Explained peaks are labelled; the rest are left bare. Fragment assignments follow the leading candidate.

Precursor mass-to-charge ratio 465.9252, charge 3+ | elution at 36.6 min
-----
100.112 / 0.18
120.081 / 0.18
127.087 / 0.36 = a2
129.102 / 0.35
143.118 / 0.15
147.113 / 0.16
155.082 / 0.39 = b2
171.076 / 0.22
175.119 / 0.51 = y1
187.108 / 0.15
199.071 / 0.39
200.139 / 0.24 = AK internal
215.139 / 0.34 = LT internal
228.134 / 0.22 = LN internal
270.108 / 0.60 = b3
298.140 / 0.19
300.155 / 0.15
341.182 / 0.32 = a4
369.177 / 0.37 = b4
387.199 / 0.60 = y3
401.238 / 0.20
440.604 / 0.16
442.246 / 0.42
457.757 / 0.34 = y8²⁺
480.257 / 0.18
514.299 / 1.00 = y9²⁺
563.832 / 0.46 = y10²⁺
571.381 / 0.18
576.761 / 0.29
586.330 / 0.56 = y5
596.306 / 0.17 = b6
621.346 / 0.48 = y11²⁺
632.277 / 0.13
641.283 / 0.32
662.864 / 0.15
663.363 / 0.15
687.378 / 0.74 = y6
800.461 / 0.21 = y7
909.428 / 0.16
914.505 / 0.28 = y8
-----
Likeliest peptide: [+26.0157]-AGDVLNLTAKPDR
P(correct): 0.80
Could also be: none
Precursor neutral mass: 1394.754 Da

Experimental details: The digest was prepared with trypsin. Instrument | Orbitrap Ascend.